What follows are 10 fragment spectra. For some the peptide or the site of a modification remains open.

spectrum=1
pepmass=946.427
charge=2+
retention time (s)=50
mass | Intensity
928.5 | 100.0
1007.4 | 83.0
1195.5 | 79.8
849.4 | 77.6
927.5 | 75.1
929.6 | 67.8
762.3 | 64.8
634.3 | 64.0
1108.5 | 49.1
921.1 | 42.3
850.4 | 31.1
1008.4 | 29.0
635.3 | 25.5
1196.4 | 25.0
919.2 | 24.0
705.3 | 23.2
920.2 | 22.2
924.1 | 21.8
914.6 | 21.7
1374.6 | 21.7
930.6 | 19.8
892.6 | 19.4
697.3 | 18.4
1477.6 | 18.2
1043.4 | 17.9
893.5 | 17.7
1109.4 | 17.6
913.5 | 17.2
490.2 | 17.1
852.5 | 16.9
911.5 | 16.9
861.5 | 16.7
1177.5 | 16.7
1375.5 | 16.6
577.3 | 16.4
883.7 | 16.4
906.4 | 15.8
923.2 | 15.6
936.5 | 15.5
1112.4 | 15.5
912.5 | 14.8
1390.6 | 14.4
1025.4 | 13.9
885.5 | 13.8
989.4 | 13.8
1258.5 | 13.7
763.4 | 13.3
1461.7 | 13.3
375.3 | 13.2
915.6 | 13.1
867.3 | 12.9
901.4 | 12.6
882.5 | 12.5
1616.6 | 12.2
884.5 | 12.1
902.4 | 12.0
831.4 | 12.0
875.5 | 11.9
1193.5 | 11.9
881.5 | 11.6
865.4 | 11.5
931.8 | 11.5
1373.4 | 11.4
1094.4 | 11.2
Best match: not identified
Measured neutral mass: 1890.839 Da

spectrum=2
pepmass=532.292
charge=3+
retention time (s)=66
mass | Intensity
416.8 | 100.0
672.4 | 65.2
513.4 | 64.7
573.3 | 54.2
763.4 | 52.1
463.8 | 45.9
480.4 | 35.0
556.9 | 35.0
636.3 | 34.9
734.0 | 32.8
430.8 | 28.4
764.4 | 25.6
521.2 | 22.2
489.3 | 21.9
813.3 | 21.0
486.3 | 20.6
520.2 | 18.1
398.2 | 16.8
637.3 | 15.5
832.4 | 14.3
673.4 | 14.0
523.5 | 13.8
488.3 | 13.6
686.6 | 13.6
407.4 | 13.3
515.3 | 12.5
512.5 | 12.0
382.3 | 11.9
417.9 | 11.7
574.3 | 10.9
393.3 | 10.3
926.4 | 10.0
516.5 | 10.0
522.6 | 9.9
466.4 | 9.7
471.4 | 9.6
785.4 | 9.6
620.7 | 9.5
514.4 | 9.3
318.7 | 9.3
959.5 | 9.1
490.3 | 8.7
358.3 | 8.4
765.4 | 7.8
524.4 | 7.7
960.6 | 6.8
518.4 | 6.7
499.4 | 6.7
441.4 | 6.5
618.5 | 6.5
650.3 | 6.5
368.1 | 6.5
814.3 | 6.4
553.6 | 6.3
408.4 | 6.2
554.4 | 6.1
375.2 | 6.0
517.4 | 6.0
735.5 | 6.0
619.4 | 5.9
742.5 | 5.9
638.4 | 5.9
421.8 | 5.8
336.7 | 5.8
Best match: (+26.02)-GGTTHLGLPVFNTVR [0.80]
Measured neutral mass: 1593.854 Da
Ion assignments:
318.7 y5²⁺
375.2 y3
382.3 b8²⁺
416.8 y7²⁺
421.8 b9-H2O²⁺
430.8 b9²⁺
471.4 b10-H2O²⁺ or y4-H2O
480.4 b10²⁺ or b5
489.3 y4
490.3 y4 isotope
636.3 y5
637.3 y5 isotope
650.3 b7
735.5 y6
763.4 b8
764.4 b8 isotope
832.4 y7
959.5 b10
960.6 b10 isotope

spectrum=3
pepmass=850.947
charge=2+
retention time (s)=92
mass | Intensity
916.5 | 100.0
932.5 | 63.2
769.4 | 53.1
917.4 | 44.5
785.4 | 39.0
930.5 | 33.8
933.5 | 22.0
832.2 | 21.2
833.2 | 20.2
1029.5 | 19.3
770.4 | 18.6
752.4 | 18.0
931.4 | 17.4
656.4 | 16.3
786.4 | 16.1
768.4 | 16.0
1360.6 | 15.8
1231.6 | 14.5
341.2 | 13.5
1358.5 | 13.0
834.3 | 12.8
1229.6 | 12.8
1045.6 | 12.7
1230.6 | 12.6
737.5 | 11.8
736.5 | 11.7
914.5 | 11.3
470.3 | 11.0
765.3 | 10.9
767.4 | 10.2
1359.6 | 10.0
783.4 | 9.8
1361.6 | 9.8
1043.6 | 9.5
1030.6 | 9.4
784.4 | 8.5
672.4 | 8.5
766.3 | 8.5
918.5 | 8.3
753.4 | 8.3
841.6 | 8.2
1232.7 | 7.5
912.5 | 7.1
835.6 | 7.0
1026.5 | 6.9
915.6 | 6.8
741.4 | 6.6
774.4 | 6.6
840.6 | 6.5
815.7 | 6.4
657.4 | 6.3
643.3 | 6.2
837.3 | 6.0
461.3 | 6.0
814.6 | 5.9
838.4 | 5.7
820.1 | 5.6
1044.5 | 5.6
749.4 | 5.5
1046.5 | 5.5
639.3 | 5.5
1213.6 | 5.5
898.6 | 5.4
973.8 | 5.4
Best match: unknown
Measured neutral mass: 1699.879 Da

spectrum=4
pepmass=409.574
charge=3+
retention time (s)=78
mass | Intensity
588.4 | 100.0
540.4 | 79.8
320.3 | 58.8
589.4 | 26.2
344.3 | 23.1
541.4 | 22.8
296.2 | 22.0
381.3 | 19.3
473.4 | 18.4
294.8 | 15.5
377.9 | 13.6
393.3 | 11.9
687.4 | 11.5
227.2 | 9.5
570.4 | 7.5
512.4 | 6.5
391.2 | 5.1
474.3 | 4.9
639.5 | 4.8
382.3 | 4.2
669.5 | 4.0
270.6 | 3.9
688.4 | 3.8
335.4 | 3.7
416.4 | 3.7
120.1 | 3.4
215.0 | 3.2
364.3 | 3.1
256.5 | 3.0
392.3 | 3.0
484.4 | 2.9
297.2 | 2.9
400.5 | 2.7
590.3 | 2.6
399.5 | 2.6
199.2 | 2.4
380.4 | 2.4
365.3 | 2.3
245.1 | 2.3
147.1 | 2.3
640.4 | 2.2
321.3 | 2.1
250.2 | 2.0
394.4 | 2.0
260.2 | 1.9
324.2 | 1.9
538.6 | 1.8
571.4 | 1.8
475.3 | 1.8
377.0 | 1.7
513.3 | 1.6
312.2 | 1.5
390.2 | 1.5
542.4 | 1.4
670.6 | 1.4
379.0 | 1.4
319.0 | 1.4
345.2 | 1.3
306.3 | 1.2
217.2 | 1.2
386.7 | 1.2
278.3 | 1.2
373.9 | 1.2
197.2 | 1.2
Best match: (+26.02)-IGVPFVDGGVIK [0.90]
Monoisotopic mass: 1225.7071 Da | Bond coverage: 8 of 11 | Measured neutral mass: 1225.700 Da
Ion assignments:
120.1 immonium F
147.1 y1
294.8 y6²⁺
296.2 b3
320.3 b6²⁺
344.3 y7²⁺
377.9 b7²⁺
393.3 b4
394.4 b4 isotope
416.4 y4
473.4 y5
474.3 y5 isotope
484.4 b10²⁺
512.4 a5
540.4 b5
541.4 b5 isotope
570.4 y6-H2O
571.4 y6-H2O isotope
588.4 y6
589.4 y6 isotope
639.5 b6
640.4 b6 isotope
669.5 y7-H2O
670.6 y7-H2O isotope
687.4 y7
688.4 y7 isotope

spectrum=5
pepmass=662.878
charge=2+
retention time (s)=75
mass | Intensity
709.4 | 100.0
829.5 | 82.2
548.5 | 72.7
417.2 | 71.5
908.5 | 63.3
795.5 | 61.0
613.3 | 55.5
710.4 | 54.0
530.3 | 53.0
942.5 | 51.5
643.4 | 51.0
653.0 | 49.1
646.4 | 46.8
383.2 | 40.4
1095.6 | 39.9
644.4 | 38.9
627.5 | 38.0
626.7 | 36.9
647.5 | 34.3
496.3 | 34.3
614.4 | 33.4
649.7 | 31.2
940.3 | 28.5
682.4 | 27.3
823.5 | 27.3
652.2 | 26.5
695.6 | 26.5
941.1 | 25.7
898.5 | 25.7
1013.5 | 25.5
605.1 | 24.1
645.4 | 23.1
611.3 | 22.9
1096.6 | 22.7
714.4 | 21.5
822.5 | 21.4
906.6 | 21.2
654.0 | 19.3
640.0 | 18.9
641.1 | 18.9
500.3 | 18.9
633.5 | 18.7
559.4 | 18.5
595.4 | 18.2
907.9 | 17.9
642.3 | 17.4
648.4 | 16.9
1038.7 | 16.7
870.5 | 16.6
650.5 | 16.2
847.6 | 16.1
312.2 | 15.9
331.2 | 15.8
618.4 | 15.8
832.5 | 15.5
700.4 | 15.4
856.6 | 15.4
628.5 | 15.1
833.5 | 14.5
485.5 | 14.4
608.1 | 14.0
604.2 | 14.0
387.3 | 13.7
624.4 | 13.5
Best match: (+26.02)-TALAIDAIINQR [0.85]
Monoisotopic mass: 1323.7510 Da | Bond coverage: 7 of 11 | Measured neutral mass: 1323.741 Da
Ion assignments:
312.2 b3
383.2 b4
417.2 y3
496.3 b5
530.3 y4
611.3 b6
643.4 y5
682.4 b7
714.4 y6
795.5 b8
829.5 y7
908.5 b9
942.5 y8
1013.5 y9

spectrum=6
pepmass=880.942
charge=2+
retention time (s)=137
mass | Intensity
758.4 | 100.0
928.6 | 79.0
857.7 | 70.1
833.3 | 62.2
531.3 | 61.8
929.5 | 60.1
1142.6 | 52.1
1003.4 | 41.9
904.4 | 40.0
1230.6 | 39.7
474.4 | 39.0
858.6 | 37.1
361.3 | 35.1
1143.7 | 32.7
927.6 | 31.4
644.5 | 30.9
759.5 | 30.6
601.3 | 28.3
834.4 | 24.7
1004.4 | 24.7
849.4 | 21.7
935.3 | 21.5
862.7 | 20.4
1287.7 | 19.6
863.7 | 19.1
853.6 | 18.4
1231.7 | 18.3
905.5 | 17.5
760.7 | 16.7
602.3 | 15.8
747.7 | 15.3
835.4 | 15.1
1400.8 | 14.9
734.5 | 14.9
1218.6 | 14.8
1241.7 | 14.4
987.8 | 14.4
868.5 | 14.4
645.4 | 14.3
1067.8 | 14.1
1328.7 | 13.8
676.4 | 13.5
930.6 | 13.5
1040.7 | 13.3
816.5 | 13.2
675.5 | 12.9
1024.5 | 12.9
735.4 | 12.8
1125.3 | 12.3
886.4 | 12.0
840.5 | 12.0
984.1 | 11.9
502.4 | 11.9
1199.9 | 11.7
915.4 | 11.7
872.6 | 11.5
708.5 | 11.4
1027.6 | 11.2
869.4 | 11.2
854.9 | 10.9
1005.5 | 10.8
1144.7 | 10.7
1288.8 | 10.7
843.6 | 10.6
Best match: (+42.01)-FNESVDVAVNLGIDAR [0.80]
Measured neutral mass: 1759.869 Da
Ion assignments:
361.3 y3
474.4 y4
531.3 y5
601.3 b5-H2O
644.5 y6
645.4 y6 isotope
758.4 y7
759.5 y7 isotope
840.5 y8-NH3
857.7 y8
858.6 y8 isotope
886.4 b8-H2O
904.4 b8
905.5 b8 isotope
928.6 y9
929.5 y9 isotope
1003.4 b9
1004.4 b9 isotope
1027.6 y10
1142.6 y11
1143.7 y11 isotope
1230.6 b11
1231.7 b11 isotope
1241.7 y12
1287.7 b12
1288.8 b12 isotope
1328.7 y13
1400.8 b13

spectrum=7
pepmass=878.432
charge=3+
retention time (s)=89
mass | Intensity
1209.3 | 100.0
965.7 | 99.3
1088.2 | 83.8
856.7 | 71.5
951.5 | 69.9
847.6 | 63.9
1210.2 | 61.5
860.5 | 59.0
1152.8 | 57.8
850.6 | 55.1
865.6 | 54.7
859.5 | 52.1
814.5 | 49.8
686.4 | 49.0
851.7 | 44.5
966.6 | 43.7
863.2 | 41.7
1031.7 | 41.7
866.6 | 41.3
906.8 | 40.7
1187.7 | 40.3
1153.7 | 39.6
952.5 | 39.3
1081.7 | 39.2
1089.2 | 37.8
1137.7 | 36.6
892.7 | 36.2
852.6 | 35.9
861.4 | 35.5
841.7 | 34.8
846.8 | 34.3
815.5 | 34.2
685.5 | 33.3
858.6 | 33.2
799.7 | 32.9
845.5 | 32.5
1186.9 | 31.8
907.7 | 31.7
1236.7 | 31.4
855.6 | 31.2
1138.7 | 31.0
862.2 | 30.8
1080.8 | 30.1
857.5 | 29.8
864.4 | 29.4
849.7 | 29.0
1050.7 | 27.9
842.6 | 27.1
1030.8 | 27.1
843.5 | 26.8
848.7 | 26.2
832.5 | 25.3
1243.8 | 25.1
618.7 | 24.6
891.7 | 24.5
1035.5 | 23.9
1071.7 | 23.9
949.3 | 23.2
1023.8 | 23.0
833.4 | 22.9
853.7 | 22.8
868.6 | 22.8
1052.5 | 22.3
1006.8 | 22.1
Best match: SKLENMFANMTEGEVHEVNIVLK picked at isotope +1 [0.70]; SKLENMFAN(+0.98)MTEGEVHEVNIVLK [0.10]; SKLEN(+0.98)MFANMTEGEVHEVNIVLK [0.05]
Measured neutral mass: 2632.274 Da (M+1 peak)
Ion assignments (best match):
618.7 y11²⁺
685.5 y6
799.7 y14²⁺
814.5 y7
832.5 b7-H2O or b15-H2O²⁺
841.7 b15²⁺
856.7 y15²⁺
951.5 y8
952.5 y8 isotope
965.7 y17²⁺
1023.8 b18²⁺
1035.5 b9
1050.7 y9
1088.2 y19²⁺
1137.7 b20²⁺
1152.8 y20²⁺
1209.3 y21²⁺
1236.7 y11
1243.8 b22²⁺

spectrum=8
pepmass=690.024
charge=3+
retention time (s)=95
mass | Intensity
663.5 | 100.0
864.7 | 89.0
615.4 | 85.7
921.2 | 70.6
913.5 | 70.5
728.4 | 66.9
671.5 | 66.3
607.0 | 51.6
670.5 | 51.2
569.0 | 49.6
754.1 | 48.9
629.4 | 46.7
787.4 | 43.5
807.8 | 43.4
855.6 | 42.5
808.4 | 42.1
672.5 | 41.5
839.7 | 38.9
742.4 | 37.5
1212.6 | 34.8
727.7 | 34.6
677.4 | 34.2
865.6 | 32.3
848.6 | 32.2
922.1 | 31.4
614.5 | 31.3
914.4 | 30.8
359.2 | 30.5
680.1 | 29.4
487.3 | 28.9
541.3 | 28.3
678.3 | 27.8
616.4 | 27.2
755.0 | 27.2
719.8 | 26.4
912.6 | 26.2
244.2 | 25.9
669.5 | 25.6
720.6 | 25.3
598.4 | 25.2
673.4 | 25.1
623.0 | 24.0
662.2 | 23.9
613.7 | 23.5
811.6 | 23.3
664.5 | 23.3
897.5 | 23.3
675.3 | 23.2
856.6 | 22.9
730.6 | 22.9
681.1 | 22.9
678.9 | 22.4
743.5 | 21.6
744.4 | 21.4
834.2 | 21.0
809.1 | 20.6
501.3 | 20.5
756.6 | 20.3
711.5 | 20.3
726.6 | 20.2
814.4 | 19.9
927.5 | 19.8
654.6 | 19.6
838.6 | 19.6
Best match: IADQISDAVLDAILE(+14.02)QDPK [0.55]
Measured neutral mass: 2067.050 Da
Ion assignments:
244.2 y2
359.2 y3
487.3 y4
541.3 b5
607.0 b12²⁺
654.6 b13-H2O²⁺ or y12-H2O²⁺
663.5 y12²⁺ or b13²⁺
719.8 b14²⁺
814.4 b8
838.6 y7-H2O
855.6 b16²⁺
927.5 y8
1212.6 b12

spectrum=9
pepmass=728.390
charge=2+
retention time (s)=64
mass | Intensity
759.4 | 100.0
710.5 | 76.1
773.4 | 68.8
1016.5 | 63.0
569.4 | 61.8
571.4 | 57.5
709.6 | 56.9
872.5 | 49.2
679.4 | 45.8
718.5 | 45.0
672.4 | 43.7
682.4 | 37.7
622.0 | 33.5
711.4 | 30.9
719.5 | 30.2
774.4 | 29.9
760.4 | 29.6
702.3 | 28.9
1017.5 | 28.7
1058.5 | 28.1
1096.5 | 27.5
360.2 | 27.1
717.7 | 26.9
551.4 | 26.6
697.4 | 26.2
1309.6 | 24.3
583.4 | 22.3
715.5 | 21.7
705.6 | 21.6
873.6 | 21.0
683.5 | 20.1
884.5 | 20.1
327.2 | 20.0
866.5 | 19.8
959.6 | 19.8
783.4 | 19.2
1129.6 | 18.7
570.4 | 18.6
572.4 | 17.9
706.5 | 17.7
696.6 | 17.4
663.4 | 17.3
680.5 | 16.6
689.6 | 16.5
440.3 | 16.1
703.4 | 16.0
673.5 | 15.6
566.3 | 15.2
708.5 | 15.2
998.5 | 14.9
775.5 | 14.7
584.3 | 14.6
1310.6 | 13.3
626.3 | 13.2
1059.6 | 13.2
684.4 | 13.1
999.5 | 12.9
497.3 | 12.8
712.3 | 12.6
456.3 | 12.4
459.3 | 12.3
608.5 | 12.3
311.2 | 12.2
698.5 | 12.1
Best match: (+42.01)-VANLGSLGDQVNVK [0.85]
Monoisotopic mass: 1454.7729 Da | Bond coverage: 9 of 13 | Measured neutral mass: 1454.765 Da
Ion assignments:
327.2 b3
360.2 y3
440.3 b4
459.3 y4
497.3 b5
566.3 b6-H2O
569.4 y5-H2O
570.4 y5-H2O isotope
584.3 b6
679.4 b7-H2O
680.5 b7-H2O isotope
697.4 b7
698.5 b7 isotope
702.3 y6
703.4 y6 isotope
759.4 y7
760.4 y7 isotope
872.5 y8
873.6 y8 isotope
959.6 y9
998.5 y10-H2O
1016.5 y10
1017.5 y10 isotope
1096.5 b11
1129.6 y11
1309.6 b13
1310.6 b13 isotope

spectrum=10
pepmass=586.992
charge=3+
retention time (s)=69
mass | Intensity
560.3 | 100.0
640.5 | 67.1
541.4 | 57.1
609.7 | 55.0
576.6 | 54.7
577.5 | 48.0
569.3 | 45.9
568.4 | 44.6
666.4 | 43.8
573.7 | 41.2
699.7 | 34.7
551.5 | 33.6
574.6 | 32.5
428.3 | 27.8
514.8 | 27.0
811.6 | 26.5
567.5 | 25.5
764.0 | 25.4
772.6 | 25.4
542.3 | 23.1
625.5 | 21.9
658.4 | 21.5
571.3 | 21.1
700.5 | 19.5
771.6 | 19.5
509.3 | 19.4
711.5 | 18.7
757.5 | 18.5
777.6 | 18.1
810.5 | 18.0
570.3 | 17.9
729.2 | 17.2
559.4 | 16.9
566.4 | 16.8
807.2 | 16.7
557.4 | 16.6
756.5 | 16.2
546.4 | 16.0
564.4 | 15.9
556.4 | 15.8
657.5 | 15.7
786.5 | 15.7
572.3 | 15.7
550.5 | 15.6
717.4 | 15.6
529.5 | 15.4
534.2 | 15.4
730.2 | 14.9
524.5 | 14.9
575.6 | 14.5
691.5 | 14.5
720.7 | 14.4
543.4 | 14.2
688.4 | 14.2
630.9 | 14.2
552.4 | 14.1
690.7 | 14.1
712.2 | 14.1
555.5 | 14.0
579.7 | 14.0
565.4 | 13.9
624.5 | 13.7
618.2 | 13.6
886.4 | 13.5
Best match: HSPLVNN(+0.98)GEGLVLPALK [0.90]; HSPLVN(+0.98)NGEGLVLPALK [0.05]
Positional isomers that this scan does not fully resolve.
Monoisotopic mass: 1757.9676 Da | Bond coverage: 8 of 16 | Measured neutral mass: 1757.954 Da
Ion assignments (best match):
428.3 y4
534.2 b5
541.4 y5
542.3 y5 isotope
556.4 y11²⁺
560.3 b11²⁺
609.7 b12²⁺
640.5 y6
666.4 b13²⁺
807.2 b16²⁺
810.5 y8
811.6 y16²⁺

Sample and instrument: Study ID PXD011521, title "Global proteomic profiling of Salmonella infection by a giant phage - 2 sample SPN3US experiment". The study profiles the proteome of Salmonella enterica serovar Typhimurium cells infected with the giant phage SPN3US. It compares them with an uninfected culture at 20 minutes post infection. Each sample's gel lane was cut into six slices that were analysed separately. Digestion protease: trypsin. Acquisition instrument: LTQ Orbitrap Velos. MS2 resolution: low (0.5 m/z tolerance).